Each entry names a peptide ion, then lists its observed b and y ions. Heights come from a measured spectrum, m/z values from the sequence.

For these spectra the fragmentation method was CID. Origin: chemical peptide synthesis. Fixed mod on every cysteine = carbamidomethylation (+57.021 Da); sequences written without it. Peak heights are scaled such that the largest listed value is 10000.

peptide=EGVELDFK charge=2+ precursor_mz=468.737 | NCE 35
-----
147.113 ... 773 "y1"
187.071 ... 58 "b2"
286.140 ... 230 "b3"
294.181 ... 3408 "y2"
326.171 ... 120 "y5(2+)"
375.705 ... 611 "y6(2+)"
404.216 ... 223 "y7(2+)"
409.208 ... 10000 "y3"
415.182 ... 113 "b4"
522.292 ... 8354 "y4"
528.266 ... 79 "b5"
643.293 ... 923 "b6"
651.335 ... 3247 "y5"
750.403 ... 174 "y6"
790.362 ... 96 "b7"
807.425 ... 66 "y7"
-----

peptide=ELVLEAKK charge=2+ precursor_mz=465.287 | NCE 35
-----
147.113 ... 1152 "y1"
243.134 ... 4199 "b2"
275.208 ... 628 "y2"
294.689 ... 86 "y5(2+)"
342.202 ... 1987 "b3"
344.224 ... 1432 "y6(2+)"
346.245 ... 3354 "y3"
392.234 ... 52 "b7(2+)"
400.766 ... 1929 "y7(2+)"
475.287 ... 4197 "y4"
584.329 ... 658 "b5"
588.372 ... 9629 "y5"
655.366 ... 1188 "b6"
687.440 ... 10000 "y6"
783.461 ... 1282 "b7"
800.524 ... 93 "y7"
-----

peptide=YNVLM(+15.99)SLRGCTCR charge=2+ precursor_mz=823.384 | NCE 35
-----
278.114 ... 3259 "b2"
335.150 ... 928 "y2"
377.182 ... 2722 "b3"
405.179 ... 164 "y6(2+)"
436.197 ... 869 "y3"
461.721 ... 486 "y7(2+)"
490.266 ... 1528 "b4"
497.263 ... 386 "b8(2+)"
505.237 ... 2184 "y8(2+)"
596.228 ... 813 "y4"
605.789 ... 295 "b10(2+)"
635.297 ... 1205 "y10(2+)"
637.301 ... 814 "b5"
653.249 ... 10000 "y5"
656.313 ... 537 "b11(2+)"
684.831 ... 706 "y11(2+)"
724.333 ... 1421 "b6"
736.328 ... 1543 "b12(2+)"
741.852 ... 997 "y12(2+)"
809.351 ... 1178 "y6"
837.417 ... 224 "b7"
922.435 ... 452 "y7"
993.519 ... 5654 "b8"
1009.467 ... 911 "y8"
1050.540 ... 1694 "b9"
1156.502 ... 420 "y9"
1210.571 ... 1053 "b10"
1269.586 ... 626 "y10"
1311.618 ... 1003 "b11"
1471.649 ... 2211 "b12"
-----

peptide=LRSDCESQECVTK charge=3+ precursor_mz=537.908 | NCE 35
-----
147.113 ... 12 "y1"
174.118 ... 4 "y3(2+)"
179.116 ... 72 "b3(2+)"
236.629 ... 66 "b4(2+)"
248.160 ... 3435 "y2"
254.133 ... 128 "y4(2+)"
270.192 ... 784 "b2"
316.645 ... 842 "b5(2+)"
318.655 ... 382 "y5(2+)"
347.229 ... 1217 "y3"
357.224 ... 155 "b3"
381.166 ... 6846 "b6(2+)"
382.684 ... 2240 "y6(2+)"
424.682 ... 8052 "b7(2+)"
426.200 ... 5801 "y7(2+)"
472.251 ... 2056 "b4"
488.711 ... 4937 "b8(2+)"
490.721 ... 565 "y8(2+)"
507.260 ... 4910 "y4"
553.233 ... 3367 "b9(2+)"
570.737 ... 320 "y9(2+)"
628.250 ... 756 "y10(2+)"
632.282 ... 2061 "b5"
633.248 ... 2776 "b10(2+)"
636.302 ... 10000 "y5"
671.766 ... 579 "y11(2+)"
682.782 ... 5991 "b11(2+)"
733.306 ... 5615 "b12(2+)"
761.325 ... 5312 "b6"
764.361 ... 7207 "y6"
848.357 ... 1293 "b7"
851.393 ... 4832 "y7"
976.415 ... 412 "b8"
980.435 ... 230 "y8"
1105.458 ... 22 "b9"
-----

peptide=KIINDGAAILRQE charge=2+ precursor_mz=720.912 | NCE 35
-----
242.186 ... 250 "b2"
276.119 ... 120 "y2"
321.184 ... 32 "b6(2+)"
355.270 ... 630 "b3"
365.216 ... 40 "y6(2+)"
392.222 ... 10 "b8(2+)"
429.246 ... 79 "y8(2+)"
432.220 ... 1714 "y3"
448.764 ... 21 "b9(2+)"
469.313 ... 295 "b4"
505.306 ... 37 "b10(2+)"
545.304 ... 3042 "y4"
583.356 ... 856 "b11(2+)"
584.340 ... 4753 "b5"
600.323 ... 288 "y11(2+)"
641.362 ... 256 "b6"
647.385 ... 1074 "b12(2+)"
656.865 ... 901 "y12(2+)"
658.388 ... 1877 "y5"
712.399 ... 2527 "b7"
729.425 ... 2333 "y6"
783.436 ... 762 "b8"
800.462 ... 888 "y7"
857.484 ... 10000 "y8"
896.520 ... 1477 "b9"
972.511 ... 2351 "y9"
1009.604 ... 1005 "b10"
1086.554 ... 4014 "y10"
1165.705 ... 638 "b11"
1199.638 ... 4963 "y11"
1293.764 ... 30 "b12"
1312.722 ... 1407 "y12"
-----

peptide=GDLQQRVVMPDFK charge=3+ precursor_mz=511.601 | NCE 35
-----
147.113 ... 17 "y1"
173.056 ... 370 "b2"
205.108 ... 20 "y3(2+)"
253.634 ... 492 "y4(2+)"
286.140 ... 796 "b3"
294.181 ... 5698 "y2"
319.154 ... 871 "y5(2+)"
349.683 ... 1153 "b6(2+)"
368.689 ... 692 "y6(2+)"
399.217 ... 6597 "b7(2+)"
409.208 ... 154 "y3"
414.198 ... 797 "b4"
418.223 ... 314 "y7(2+)"
448.751 ... 10000 "b8(2+)"
496.273 ... 2189 "y8(2+)"
506.261 ... 3655 "y4"
514.271 ... 8 "b9(2+)"
542.257 ... 406 "b5"
560.303 ... 5615 "y9(2+)"
562.798 ... 118 "b10(2+)"
620.311 ... 3291 "b11(2+)"
624.332 ... 5415 "y10(2+)"
637.301 ... 9585 "y5"
680.874 ... 4214 "y11(2+)"
693.845 ... 101 "b12(2+)"
698.358 ... 848 "b6"
736.370 ... 9468 "y6"
738.387 ... 753 "y12(2+)"
797.426 ... 872 "b7"
835.438 ... 1000 "y7"
896.495 ... 993 "b8"
1027.535 ... 822 "b9"
1119.598 ... 9 "y9"
-----

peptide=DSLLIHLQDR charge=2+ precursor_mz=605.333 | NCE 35
-----
175.119 ... 269 "y1"
203.066 ... 134 "b2"
290.146 ... 255 "y2"
316.150 ... 2457 "b3"
334.677 ... 975 "y5(2+)"
340.192 ... 22 "b6(2+)"
391.219 ... 683 "y6(2+)"
418.204 ... 1478 "y3"
429.234 ... 3059 "b4"
447.761 ... 1455 "y7(2+)"
504.303 ... 1608 "y8(2+)"
518.277 ... 14 "b9(2+)"
531.289 ... 3105 "y4"
542.318 ... 996 "b5"
547.819 ... 3474 "y9(2+)"
668.347 ... 10000 "y5"
679.377 ... 1361 "b6"
781.432 ... 6128 "y6"
792.461 ... 1055 "b7"
894.516 ... 1741 "y7"
920.520 ... 431 "b8"
1007.600 ... 100 "y8"
1035.547 ... 1025 "b9"
1094.632 ... 6 "y9"
-----